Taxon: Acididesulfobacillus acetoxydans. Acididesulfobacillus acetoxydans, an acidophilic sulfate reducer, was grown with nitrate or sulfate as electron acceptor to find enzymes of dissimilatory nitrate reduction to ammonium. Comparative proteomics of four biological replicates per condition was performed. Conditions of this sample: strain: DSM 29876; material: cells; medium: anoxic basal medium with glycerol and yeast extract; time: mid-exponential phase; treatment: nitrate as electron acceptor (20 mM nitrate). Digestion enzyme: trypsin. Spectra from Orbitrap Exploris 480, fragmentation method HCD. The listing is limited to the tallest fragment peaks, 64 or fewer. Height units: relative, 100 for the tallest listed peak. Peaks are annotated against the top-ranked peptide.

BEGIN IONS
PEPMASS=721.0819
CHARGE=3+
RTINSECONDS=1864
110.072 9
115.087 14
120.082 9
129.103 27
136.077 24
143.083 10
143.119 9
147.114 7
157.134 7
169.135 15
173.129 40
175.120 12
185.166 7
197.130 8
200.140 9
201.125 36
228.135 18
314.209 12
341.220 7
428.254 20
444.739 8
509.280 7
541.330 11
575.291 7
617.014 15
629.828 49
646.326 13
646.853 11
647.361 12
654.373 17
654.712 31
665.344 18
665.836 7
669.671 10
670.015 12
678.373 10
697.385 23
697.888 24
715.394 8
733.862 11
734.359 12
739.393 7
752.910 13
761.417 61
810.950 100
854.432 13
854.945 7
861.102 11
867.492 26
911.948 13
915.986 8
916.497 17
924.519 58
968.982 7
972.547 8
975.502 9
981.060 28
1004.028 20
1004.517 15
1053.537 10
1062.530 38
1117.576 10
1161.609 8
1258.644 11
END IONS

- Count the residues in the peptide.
  The peptide has 18 residues.

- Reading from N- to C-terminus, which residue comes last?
  Arginine, written R.

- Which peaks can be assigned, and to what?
  120.082,imm(F)
136.077,imm(Y)
173.129,a(2)
175.120,y(1)
200.140,LN-CO internal
201.125,b(2)
228.135,LN internal
314.209,b(3)
341.220,LLN internal
428.254,b(4)
509.280,y(8)++
654.373,y(16)+++
654.712,y(16)+++ isotope
678.373,y(5)
697.385,y(11)++
697.888,y(11)++ isotope
752.910,y(12)-NH3++
761.417,y(12)++
810.950,y(13)++
867.492,y(14)++
924.519,y(15)++
972.547,y(16)-NH3++
981.060,y(16)++

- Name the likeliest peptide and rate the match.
  SLLNIVQTKFPLESRPYR
ID confidence: 0.99